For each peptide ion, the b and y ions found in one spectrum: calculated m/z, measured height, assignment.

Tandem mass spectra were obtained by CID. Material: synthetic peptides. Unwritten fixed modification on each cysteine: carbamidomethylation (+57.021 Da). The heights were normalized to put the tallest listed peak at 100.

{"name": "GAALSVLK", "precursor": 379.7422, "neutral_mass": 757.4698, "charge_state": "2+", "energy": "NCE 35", "ms2": [[129.07,20,"b2"],[147.11,5,"y1"],[200.10,14,"b3"],[223.65,1,"y4++"],[260.20,4,"y2"],[280.19,1,"y5++"],[313.19,15,"b4"],[315.71,18,"y6++"],[351.23,2,"y7++"],[359.27,5,"y3"],[400.22,3,"b5"],[446.30,34,"y4"],[499.29,3,"b6"],[559.38,33,"y5"],[612.37,9,"b7"],[630.42,100,"y6"]]}

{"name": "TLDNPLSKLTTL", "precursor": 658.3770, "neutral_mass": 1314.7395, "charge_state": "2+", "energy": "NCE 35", "ms2": [[215.14,11,"b2"],[233.15,37,"y2"],[330.17,9,"b3"],[334.20,11,"y3"],[388.25,1,"y7++"],[435.24,2,"b8++"],[436.78,7,"y8++"],[444.21,20,"b4"],[447.28,2,"y4"],[491.78,10,"b9++"],[493.80,5,"y9++"],[541.26,3,"b5"],[542.31,34,"b10++"],[551.31,13,"y10++"],[575.38,96,"y5"],[592.83,75,"b11++"],[607.85,3,"y11++"],[654.35,1,"b6"],[662.41,2,"y6"],[741.38,14,"b7"],[775.49,5,"y7"],[869.47,12,"b8"],[872.55,45,"y8"],[982.56,57,"b9"],[986.59,13,"y9"],[1083.60,100,"b10"],[1101.61,21,"y10"],[1184.65,5,"b11"]]}

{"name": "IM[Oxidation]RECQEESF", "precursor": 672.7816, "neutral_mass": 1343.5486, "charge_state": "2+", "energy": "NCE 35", "ms2": [[253.12,20,"y2"],[261.13,2,"b2"],[382.16,4,"y3"],[417.23,10,"b3"],[417.68,10,"b6++"],[482.20,9,"b7++"],[511.20,5,"y4"],[546.73,62,"b8++"],[590.24,100,"b9++"],[616.24,3,"y9++"],[639.26,5,"y5"],[706.30,12,"b5"],[799.29,4,"y6"],[834.36,23,"b6"],[928.34,2,"y7"],[963.40,24,"b7"],[1084.44,8,"y8"],[1092.44,43,"b8"],[1179.48,4,"b9"],[1231.47,1,"y9"]]}

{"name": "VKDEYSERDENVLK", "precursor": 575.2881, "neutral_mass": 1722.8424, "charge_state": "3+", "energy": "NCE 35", "ms2": [[228.17,2,"b2"],[236.62,1,"b4++"],[237.16,1,"y4++"],[260.20,1,"y2"],[318.16,1,"b5++"],[343.20,1,"b3"],[359.19,1,"y6++"],[359.27,1,"y3"],[426.19,1,"b7++"],[437.24,1,"y7++"],[472.24,1,"b4"],[473.31,1,"y4"],[501.76,1,"y8++"],[504.24,1,"b8++"],[545.28,2,"y9++"],[561.76,1,"b9++"],[602.35,2,"y5"],[626.81,5,"y10++"],[635.30,1,"b5"],[683.30,1,"b11++"],[691.33,10,"y11++"],[717.38,1,"y6"],[722.34,1,"b6"],[732.83,6,"b12++"],[748.85,100,"y12++"],[789.38,4,"b13++"],[812.89,10,"y13++"],[851.38,1,"b7"],[873.48,1,"y7"],[1002.52,1,"y8"],[1007.48,1,"b8"],[1089.55,1,"y9"],[1122.51,1,"b9"],[1251.55,1,"b10"],[1252.62,1,"y10"],[1365.59,1,"b11"],[1381.66,1,"y11"],[1464.66,1,"b12"]]}

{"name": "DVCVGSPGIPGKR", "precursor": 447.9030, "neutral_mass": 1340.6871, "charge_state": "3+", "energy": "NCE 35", "ms2": [[152.11,1,"y2++"],[175.12,1,"y1"],[215.10,11,"b2"],[229.15,2,"y4++"],[303.21,1,"y2"],[360.24,1,"y3"],[362.73,2,"y7++"],[375.13,12,"b3"],[406.24,3,"y8++"],[434.75,54,"y9++"],[457.29,2,"y4"],[474.20,6,"b4"],[484.29,24,"y10++"],[531.22,1,"b5"],[564.30,100,"y11++"],[570.37,1,"y5"],[584.29,1,"b12++"],[613.84,1,"y12++"],[627.39,1,"y6"],[715.31,1,"b7"],[724.45,1,"y7"],[772.33,1,"b8"],[868.50,1,"y9"],[885.41,1,"b9"],[982.47,1,"b10"]]}

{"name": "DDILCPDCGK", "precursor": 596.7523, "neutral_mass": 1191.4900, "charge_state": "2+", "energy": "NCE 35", "ms2": [[204.13,1,"y2"],[231.06,2,"b2"],[288.63,1,"y5++"],[344.15,43,"b3"],[364.16,3,"y3"],[368.64,1,"y6++"],[425.18,4,"y7++"],[457.23,41,"b4"],[479.19,1,"y4"],[481.73,17,"y8++"],[539.24,4,"y9++"],[576.24,78,"y5"],[617.26,46,"b5"],[714.31,2,"b6"],[736.28,100,"y6"],[829.34,3,"b7"],[849.36,48,"y7"],[962.44,3,"y8"],[989.37,3,"b8"],[1046.39,3,"b9"],[1077.47,1,"y9"]]}

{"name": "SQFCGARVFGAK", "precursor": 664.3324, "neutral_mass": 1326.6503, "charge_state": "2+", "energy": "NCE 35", "ms2": [[216.10,28,"b2"],[218.15,4,"y2"],[275.17,23,"y3"],[339.21,1,"y6++"],[363.17,10,"b3"],[403.24,2,"y8++"],[422.24,39,"y4"],[453.72,4,"b8++"],[483.25,11,"y9++"],[521.31,16,"y5"],[523.20,6,"b4"],[527.25,8,"b9++"],[555.76,6,"b10++"],[556.79,100,"y10++"],[620.82,20,"y11++"],[651.26,3,"b6"],[677.41,19,"y6"],[748.45,8,"y7"],[805.47,52,"y8"],[807.36,32,"b7"],[906.43,34,"b8"],[965.50,50,"y9"],[1053.49,49,"b9"],[1110.51,21,"b10"],[1112.57,70,"y10"],[1181.55,62,"b11"]]}

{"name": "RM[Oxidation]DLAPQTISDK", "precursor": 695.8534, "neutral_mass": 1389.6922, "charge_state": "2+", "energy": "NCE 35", "ms2": [[262.14,9,"y2"],[304.14,2,"b2"],[346.18,1,"y6++"],[349.17,47,"y3"],[414.71,4,"b7++"],[419.17,29,"b3"],[462.26,16,"y4"],[465.23,10,"b8++"],[532.25,17,"b4"],[544.29,1,"y10++"],[563.30,21,"y5"],[565.29,3,"b10++"],[603.29,100,"b5"],[622.80,1,"b11++"],[700.34,1,"b6"],[788.41,82,"y7"],[828.40,25,"b7"],[859.45,22,"y8"],[929.45,24,"b8"],[972.54,73,"y9"],[1042.54,63,"b9"],[1087.56,8,"y10"],[1129.57,17,"b10"],[1234.60,8,"y11"],[1244.59,58,"b11"]]}

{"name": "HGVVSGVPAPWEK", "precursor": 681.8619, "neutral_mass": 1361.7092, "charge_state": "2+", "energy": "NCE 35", "ms2": [[195.09,8,"b2"],[269.14,1,"b6++"],[276.16,31,"y2"],[294.16,25,"b3"],[318.68,1,"b7++"],[364.19,1,"y6++"],[367.20,1,"b8++"],[393.22,22,"b4"],[402.72,1,"b9++"],[442.24,1,"y8++"],[451.25,2,"b10++"],[462.23,9,"y3"],[480.26,8,"b5"],[535.29,2,"y10++"],[537.28,11,"b6"],[544.29,1,"b11++"],[559.29,53,"y4"],[613.33,1,"y12++"],[630.32,4,"y5"],[636.35,73,"b7"],[727.38,100,"y6"],[733.40,2,"b8"],[804.44,40,"b9"],[826.45,7,"y7"],[883.47,27,"y8"],[901.49,2,"b10"],[970.50,54,"y9"],[1069.57,60,"y10"],[1087.57,8,"b11"],[1168.64,24,"y11"],[1216.61,11,"b12"],[1225.66,23,"y12"]]}

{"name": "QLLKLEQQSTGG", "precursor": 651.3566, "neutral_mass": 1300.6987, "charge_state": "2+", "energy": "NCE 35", "ms2": [[234.11,11,"y3"],[242.15,9,"b2"],[321.14,15,"y4"],[355.23,20,"b3"],[363.23,1,"b6++"],[427.26,3,"b7++"],[449.20,36,"y5"],[483.33,19,"b4"],[491.29,2,"b8++"],[530.79,3,"y10++"],[534.81,7,"b9++"],[577.26,68,"y6"],[585.33,100,"b10++"],[587.33,12,"y11++"],[596.41,53,"b5"],[613.84,35,"b11++"],[706.30,16,"y7"],[725.46,31,"b6"],[819.38,30,"y8"],[853.51,26,"b7"],[947.48,33,"y9"],[981.57,33,"b8"],[1060.56,26,"y10"],[1068.60,22,"b9"],[1169.65,1,"b10"],[1173.65,1,"y11"]]}

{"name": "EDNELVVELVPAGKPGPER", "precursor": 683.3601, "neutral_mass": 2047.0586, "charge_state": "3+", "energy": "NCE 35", "ms2": [[201.11,1,"y3++"],[245.08,1,"b2"],[278.15,1,"y5++"],[304.16,1,"y2"],[342.20,1,"y6++"],[359.12,1,"b3"],[370.71,1,"y7++"],[401.21,1,"y3"],[406.22,1,"y8++"],[454.75,34,"y9++"],[458.24,1,"y4"],[488.16,2,"b4"],[504.29,19,"y10++"],[555.29,12,"y5"],[560.83,11,"y11++"],[601.25,3,"b5"],[625.35,39,"y12++"],[674.88,100,"y13++"],[700.31,2,"b6"],[724.42,72,"y14++"],[740.40,1,"y7"],[747.40,1,"b14++"],[780.96,46,"y15++"],[799.38,1,"b7"],[845.48,6,"y16++"],[872.96,1,"b17++"],[902.50,11,"y17++"],[908.49,2,"y9"],[928.43,1,"b8"],[960.02,1,"y18++"],[1007.56,1,"y10"],[1041.51,1,"b9"],[1120.65,1,"y11"],[1140.58,2,"b10"],[1237.63,1,"b11"],[1493.78,1,"b14"]]}

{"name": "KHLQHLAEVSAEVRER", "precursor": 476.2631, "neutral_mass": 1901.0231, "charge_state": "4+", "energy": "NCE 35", "ms2": [[154.09,1,"y3+++"],[175.12,1,"y1"],[187.12,1,"y4+++"],[190.13,1,"b3++"],[215.46,1,"b5+++"],[230.13,1,"y5+++"],[253.15,1,"b6+++"],[253.81,1,"y6+++"],[254.16,1,"b4++"],[266.16,1,"b2"],[280.17,16,"y4++"],[282.82,1,"y7+++"],[304.16,1,"y2"],[315.84,1,"y8+++"],[319.85,1,"b8+++"],[322.68,3,"b5++"],[352.87,1,"b9+++"],[379.23,10,"b6++"],[379.25,10,"b3"],[380.21,2,"y6++"],[382.54,1,"y10+++"],[414.75,5,"b7++"],[420.23,2,"y11+++"],[423.73,3,"y7++"],[448.57,1,"b12+++"],[460.26,1,"y3"],[465.92,5,"y12+++"],[473.26,1,"y8++"],[479.27,1,"b8++"],[481.60,1,"b13+++"],[507.30,1,"b4"],[508.60,1,"y13+++"],[528.80,1,"b9++"],[533.63,1,"b14+++"],[537.78,10,"y9++"],[559.33,1,"y4"],[572.32,1,"b10++"],[573.30,22,"y10++"],[576.64,1,"b15+++"],[591.98,100,"y15+++"],[607.84,1,"b11++"],[629.84,5,"y11++"],[644.36,2,"b5"],[672.36,7,"b12++"],[688.37,1,"y5"],[698.37,4,"y12++"],[757.45,1,"b6"],[759.41,1,"y6"],[762.40,6,"y13++"],[818.94,2,"y14++"],[828.48,1,"b7"],[846.44,1,"y7"],[887.47,1,"y15++"],[945.51,1,"y8"],[957.53,1,"b8"],[1056.59,1,"b9"],[1074.55,1,"y9"]]}